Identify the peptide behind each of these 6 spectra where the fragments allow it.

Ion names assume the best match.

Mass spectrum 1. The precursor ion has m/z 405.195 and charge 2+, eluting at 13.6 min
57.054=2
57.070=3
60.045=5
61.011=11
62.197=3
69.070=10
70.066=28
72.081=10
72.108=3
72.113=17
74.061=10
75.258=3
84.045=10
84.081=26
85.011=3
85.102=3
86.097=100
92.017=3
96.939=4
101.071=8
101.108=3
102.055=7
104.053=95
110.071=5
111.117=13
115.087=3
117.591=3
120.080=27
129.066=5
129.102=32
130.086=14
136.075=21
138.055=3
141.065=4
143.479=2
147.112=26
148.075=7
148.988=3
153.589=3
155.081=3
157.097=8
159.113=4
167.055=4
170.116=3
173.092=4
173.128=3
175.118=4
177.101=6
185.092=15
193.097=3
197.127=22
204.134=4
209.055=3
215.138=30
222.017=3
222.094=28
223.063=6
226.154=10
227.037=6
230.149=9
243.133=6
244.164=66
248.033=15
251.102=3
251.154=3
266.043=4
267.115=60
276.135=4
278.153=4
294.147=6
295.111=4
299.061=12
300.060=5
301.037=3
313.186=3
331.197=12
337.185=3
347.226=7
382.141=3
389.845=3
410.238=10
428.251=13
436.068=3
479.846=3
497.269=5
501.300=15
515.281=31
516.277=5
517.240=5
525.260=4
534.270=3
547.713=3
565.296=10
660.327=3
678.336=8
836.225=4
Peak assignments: 147.11 -> y1; 244.16 -> y2; 331.20 -> y3; 428.25 -> y4; 515.28 -> y5; 678.34 -> y6; 295.11 -> b2; 382.14 -> b3; 129.10 -> y1-H2O; 130.09 -> y1-NH3; 226.15 -> y2-H2O; 313.19 -> y3-H2O; 410.24 -> y4-H2O; 497.27 -> y5-H2O; 660.33 -> y6-H2O; 267.12 -> a2; 60.05 -> imm S; 70.07 -> imm P; 84.08 -> imm K-NH3; 101.11 -> imm K; 104.05 -> imm M; 136.08 -> imm Y
Leading candidate: MYSPSPK
Reliability: 0.99
From protein: Glutamine synthetase (glnA, A0A0K2G9R8)
Taxon: Nitrospira moscoviensis
Termini: one end was not made by the enzyme

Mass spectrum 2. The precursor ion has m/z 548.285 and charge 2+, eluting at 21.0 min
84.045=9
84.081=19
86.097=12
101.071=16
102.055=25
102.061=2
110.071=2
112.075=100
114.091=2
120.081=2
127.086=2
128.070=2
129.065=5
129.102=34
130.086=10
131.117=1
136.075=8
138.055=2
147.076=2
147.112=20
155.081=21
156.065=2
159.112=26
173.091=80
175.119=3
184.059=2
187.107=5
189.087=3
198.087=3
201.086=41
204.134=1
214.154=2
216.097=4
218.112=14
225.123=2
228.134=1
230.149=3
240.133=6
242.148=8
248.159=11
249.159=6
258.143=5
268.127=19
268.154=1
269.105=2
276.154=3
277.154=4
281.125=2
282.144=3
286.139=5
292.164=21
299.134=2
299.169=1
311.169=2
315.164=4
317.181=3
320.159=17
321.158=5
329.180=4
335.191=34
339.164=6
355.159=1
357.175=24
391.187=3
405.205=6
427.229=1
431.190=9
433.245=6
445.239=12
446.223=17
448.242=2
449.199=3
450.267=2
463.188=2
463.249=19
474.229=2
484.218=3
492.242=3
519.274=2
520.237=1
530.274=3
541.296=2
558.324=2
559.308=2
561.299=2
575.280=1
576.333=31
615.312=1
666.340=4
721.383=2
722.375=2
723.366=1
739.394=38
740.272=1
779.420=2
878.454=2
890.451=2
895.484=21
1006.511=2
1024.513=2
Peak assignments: 147.11 -> y1; 248.16 -> y2; 335.19 -> y3; 463.25 -> y4; 576.33 -> y5; 739.39 -> y6; 895.48 -> y7; 448.24 -> y7++; 201.09 -> b2; 357.18 -> b3; 520.24 -> b4; 129.10 -> y1-H2O; 130.09 -> y1-NH3; 230.15 -> y2-H2O; 317.18 -> y3-H2O; 445.24 -> y4-H2O; 446.22 -> y4-NH3; 558.32 -> y5-H2O; 559.31 -> y5-NH3; 721.38 -> y6-H2O; 722.38 -> y6-NH3; 878.45 -> y7-NH3; 1006.51 -> y8-H2O; 339.16 -> b3-H2O; 615.31 -> b5-H2O; 173.09 -> a2; 329.18 -> a3; 492.24 -> a4; 189.09 -> int ST; 198.09 -> int QS-H2O; 214.15 -> int LQ-CO; 216.10 -> int QS; 242.15 -> int LQ; 249.16 -> int YL-CO; 258.14 -> int EK[Formyl]-CO; 268.13 -> int EK[Formyl]-H2O; 277.15 -> int YL; 286.14 -> int EK[Formyl]; 292.16 -> int K[Formyl]Y-CO; 320.16 -> int K[Formyl]Y; 431.19 -> int EK[Formyl]Y-H2O; 433.25 -> int K[Formyl]YL; 449.20 -> int EK[Formyl]Y; 561.30 -> int K[Formyl]YLQ; 84.05 -> imm E-H2O; 84.08 -> imm K-NH3; 86.10 -> imm L/I; 101.07 -> imm Q; 102.06 -> imm E; 136.08 -> imm Y
Leading candidate: AEK[Formyl]YLQSTK
Reliability: 0.90
From protein: Glutamine synthetase (glnA, A0A0K2G9R8)
Taxon: Nitrospira moscoviensis

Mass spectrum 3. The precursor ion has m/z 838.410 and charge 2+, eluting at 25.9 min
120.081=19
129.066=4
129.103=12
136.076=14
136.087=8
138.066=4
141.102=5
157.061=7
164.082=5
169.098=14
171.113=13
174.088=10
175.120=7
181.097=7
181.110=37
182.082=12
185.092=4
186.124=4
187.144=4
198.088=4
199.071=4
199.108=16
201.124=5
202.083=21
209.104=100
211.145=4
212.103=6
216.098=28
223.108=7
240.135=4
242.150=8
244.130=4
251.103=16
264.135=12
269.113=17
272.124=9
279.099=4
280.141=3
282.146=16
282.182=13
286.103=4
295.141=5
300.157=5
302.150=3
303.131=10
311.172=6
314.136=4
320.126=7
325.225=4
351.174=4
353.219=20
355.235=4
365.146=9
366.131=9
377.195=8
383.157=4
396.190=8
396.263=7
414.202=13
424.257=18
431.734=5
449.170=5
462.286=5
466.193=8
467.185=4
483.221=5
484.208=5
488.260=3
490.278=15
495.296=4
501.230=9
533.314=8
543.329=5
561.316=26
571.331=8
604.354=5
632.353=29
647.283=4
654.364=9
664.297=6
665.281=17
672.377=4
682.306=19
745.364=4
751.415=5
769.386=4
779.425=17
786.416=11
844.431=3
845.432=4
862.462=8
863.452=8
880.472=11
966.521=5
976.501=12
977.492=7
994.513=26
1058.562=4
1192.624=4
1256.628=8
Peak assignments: 182.08 -> y1; 269.11 -> y2; 383.16 -> y3; 484.21 -> y4; 682.31 -> y6; 209.10 -> b2; 377.20 -> b4; 490.28 -> b5; 561.32 -> b6; 632.35 -> b7; 779.43 -> b8; 880.47 -> b9; 994.51 -> b10; 1192.62 -> b12; 251.10 -> y2-H2O; 365.15 -> y3-H2O; 366.13 -> y3-NH3; 466.19 -> y4-H2O; 664.30 -> y6-H2O; 665.28 -> y6-NH3; 862.46 -> b9-H2O; 431.73 -> b9-H2O++; 976.50 -> b10-H2O; 977.49 -> b10-NH3; 181.11 -> a2; 462.29 -> a5; 604.35 -> a7; 966.52 -> a10; 141.10 -> int AP-CO; 169.10 -> int AP; 171.11 -> int PT-CO; 174.09 -> int NS-CO; 181.10 -> int PT-H2O; 198.09 -> int TN-H2O; 199.11 -> int PT; 202.08 -> int NS; 212.10 -> int NP; 216.10 -> int TN; 240.14 -> int APA; 282.15 -> int PTT-H2O; 282.18 -> int PAL; 300.16 -> int PTT; 303.13 -> int TNS; 353.22 -> int APAL; 414.20 -> int TNPT; 424.26 -> int PALAA; 501.23 -> int PTTNS; 120.08 -> imm F; 136.08 -> imm Y
Leading candidate: HAPALAAFTNPTTNSY
Reliability: 0.99
From protein: Glutamine synthetase (glnA, A0A0K2G9R8)
Taxon: Nitrospira moscoviensis
Termini: one end was not made by the enzyme

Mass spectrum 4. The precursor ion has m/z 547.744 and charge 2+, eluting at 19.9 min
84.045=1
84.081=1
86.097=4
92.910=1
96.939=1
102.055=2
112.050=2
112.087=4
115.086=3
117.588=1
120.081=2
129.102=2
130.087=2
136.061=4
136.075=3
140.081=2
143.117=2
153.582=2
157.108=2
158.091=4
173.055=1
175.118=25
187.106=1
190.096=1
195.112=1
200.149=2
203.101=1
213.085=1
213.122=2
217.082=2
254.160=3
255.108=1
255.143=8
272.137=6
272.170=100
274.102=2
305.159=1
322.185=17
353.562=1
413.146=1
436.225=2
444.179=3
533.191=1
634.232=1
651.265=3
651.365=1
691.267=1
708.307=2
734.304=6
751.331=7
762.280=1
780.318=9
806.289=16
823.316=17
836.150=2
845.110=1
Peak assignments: 175.12 -> y1; 272.17 -> y2; 173.06 -> b1; 274.10 -> b2; 823.32 -> b6; 157.11 -> y1-H2O; 158.09 -> y1-NH3; 254.16 -> y2-H2O; 255.14 -> y2-NH3; 691.27 -> b5-NH3; 806.29 -> b6-NH3; 213.09 -> int DP; 84.05 -> imm E-H2O; 102.06 -> imm E; 112.09 -> imm R-NH3; 136.08 -> imm Y
Leading candidate: [Carbamyl]-ETYDRDPR
Reliability: 0.85
From protein: Glutamine synthetase (glnA, A0A0K2G9R8)
Taxon: Nitrospira moscoviensis

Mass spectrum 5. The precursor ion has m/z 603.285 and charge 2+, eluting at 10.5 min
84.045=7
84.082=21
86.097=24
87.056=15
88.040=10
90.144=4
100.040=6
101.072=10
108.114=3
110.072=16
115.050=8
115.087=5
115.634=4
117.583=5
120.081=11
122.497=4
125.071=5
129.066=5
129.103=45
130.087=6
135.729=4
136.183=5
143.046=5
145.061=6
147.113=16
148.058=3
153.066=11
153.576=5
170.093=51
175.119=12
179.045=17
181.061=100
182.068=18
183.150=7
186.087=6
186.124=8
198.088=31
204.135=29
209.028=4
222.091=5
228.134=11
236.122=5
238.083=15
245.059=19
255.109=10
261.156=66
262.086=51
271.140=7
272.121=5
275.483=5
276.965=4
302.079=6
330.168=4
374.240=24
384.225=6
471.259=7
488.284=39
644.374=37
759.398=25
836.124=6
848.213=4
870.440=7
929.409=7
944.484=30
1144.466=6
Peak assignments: 147.11 -> y1; 204.14 -> y2; 261.16 -> y3; 374.24 -> y4; 488.28 -> y5; 644.37 -> y7; 759.40 -> y8; 944.48 -> y10; 262.09 -> b2; 129.10 -> y1-H2O; 130.09 -> y1-NH3; 186.12 -> y2-H2O; 471.26 -> y5-NH3; 870.44 -> y9-NH3; 198.09 -> b2-CH4SO; 245.06 -> b2-NH3; 255.11 -> b3-CH4SO; 302.08 -> b3-NH3; 87.06 -> a1; 115.05 -> int GG; 186.09 -> int GQ; 228.13 -> int NL; 271.14 -> int GVN; 384.23 -> int GVNL; 84.05 -> imm Q-NH3; 84.08 -> imm K-NH3; 86.10 -> imm L/I; 88.04 -> imm D; 101.07 -> imm Q
Leading candidate: NM[Oxidation]GQDGVNLGGK
Reliability: 0.99
From protein: Glutamine synthetase (glnA, A0A0K2G9R8)
Taxon: Nitrospira moscoviensis
Termini: one end was not made by the enzyme

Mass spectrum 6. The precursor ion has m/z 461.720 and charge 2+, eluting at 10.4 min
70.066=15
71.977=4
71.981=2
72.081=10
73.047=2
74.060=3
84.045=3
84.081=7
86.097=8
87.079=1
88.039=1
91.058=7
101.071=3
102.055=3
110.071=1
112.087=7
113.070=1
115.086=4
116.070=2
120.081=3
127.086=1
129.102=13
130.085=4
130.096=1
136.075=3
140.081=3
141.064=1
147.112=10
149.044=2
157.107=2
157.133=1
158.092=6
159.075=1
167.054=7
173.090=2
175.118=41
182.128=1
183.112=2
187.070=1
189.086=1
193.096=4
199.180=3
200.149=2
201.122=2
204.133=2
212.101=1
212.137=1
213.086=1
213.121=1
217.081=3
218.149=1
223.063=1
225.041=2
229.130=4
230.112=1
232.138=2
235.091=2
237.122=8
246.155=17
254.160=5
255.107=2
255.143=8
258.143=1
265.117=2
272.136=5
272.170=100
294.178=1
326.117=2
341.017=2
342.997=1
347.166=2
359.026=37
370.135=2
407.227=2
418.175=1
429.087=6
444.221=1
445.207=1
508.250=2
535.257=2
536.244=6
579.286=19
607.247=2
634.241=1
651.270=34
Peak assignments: 175.12 -> y1; 272.17 -> y2; 265.12 -> b2; 536.24 -> b4; 651.27 -> b5; 157.11 -> y1-H2O; 158.09 -> y1-NH3; 254.16 -> y2-H2O; 255.14 -> y2-NH3; 634.24 -> b5-NH3; 74.06 -> a1; 237.12 -> a2; 508.25 -> a4; 213.09 -> int DP; 272.14 -> int DR; 70.07 -> imm P; 88.04 -> imm D; 112.09 -> imm R-NH3; 136.08 -> imm Y
Leading candidate: TYDRDPR
Reliability: 0.80

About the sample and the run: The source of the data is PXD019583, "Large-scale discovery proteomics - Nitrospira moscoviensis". Sample source (organism): Nitrospira moscoviensis. Protease used: trypsin. The spectra were recorded on Q Exactive.